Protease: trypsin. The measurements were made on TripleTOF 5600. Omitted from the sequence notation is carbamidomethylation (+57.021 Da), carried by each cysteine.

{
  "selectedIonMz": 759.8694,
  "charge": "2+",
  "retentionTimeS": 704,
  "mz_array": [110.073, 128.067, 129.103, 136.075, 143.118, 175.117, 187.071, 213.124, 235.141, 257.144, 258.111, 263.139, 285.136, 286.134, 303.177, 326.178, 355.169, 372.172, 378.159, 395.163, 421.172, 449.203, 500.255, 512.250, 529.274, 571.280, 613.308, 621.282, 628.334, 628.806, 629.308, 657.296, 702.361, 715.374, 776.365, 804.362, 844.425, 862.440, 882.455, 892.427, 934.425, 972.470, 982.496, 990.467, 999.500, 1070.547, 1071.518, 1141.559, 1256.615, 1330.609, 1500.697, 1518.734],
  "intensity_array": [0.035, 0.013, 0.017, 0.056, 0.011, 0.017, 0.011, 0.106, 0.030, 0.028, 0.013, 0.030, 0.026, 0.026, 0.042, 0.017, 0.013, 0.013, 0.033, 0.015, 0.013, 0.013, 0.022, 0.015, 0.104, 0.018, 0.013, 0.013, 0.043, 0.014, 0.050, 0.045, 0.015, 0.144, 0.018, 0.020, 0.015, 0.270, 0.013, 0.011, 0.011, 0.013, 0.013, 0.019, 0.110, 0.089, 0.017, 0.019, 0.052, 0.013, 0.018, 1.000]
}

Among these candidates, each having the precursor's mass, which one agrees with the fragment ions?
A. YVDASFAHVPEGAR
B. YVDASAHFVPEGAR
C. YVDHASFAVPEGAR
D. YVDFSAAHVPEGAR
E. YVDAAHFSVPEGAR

E - YVDAAHFSVPEGAR. Match counts for b and y ions: 13 for A, 13 for B, 11 for C, 11 for D and 19 for E.

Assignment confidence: firm
Peak assignments:
175.117: y1
303.177: y3
529.274: y5
628.334: y6
715.374: y7
862.440: y8
999.500: y9
500.255: y9++
1070.547: y10
1141.559: y11
571.280: y11++
1256.615: y12
628.806: y12++
263.139: b2
378.159: b3
449.203: b4
657.296: b6
804.362: b7
990.467: b9
512.250: y5-NH3
844.425: y8-H2O
972.470: b9-H2O
235.141: a2
629.308: a6
1518.734: parent
187.071: int DA
285.136: int HF
110.073: imm H
136.075: imm Y